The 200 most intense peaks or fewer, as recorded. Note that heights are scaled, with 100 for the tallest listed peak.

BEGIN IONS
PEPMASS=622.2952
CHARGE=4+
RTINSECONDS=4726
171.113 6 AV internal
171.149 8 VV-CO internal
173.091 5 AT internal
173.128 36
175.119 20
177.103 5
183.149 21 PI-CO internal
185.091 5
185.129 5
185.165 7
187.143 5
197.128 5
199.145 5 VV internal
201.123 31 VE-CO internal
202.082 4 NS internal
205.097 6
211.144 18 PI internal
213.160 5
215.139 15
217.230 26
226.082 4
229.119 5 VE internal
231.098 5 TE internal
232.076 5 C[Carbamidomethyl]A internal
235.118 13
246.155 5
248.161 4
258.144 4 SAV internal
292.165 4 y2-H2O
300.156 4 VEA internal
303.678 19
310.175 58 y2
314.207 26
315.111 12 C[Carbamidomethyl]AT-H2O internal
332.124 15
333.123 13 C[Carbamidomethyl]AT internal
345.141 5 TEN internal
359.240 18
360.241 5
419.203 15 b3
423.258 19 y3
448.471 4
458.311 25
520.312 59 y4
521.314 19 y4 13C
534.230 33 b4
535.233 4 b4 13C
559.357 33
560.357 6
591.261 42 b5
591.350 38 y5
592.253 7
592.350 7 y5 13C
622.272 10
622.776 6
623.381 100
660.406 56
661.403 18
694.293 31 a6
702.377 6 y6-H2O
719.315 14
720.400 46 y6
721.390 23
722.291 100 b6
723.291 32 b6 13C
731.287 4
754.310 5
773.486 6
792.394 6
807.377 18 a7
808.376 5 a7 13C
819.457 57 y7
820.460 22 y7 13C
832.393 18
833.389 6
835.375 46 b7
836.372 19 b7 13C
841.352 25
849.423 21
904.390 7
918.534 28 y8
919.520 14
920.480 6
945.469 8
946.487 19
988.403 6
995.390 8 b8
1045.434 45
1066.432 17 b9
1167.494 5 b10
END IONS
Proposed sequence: RFDN[Deamidated]GMIC[Carbamidomethyl]ATENSAVVEAPIYK (98%)
Chemical formula: C107H168N28O36S2; Calculated monoisotopic mass: 2485.1617 Da; Matched intensity: 54%; Bond coverage: 15 of 21; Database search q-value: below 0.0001; Order not fixed by the main ion series: R1-D3, E11-A14, Y21-K22

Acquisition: The sample was sourced from Streptococcus mutans serotype C. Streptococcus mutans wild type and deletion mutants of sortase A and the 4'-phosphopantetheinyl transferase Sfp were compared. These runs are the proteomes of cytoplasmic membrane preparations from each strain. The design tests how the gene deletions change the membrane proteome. Recorded for this sample: material: cytoplasmic membrane; medium: Terleckyj defined medium; genotype: wild type. The digestion used trypsin. Spectra were acquired on Q Exactive HF.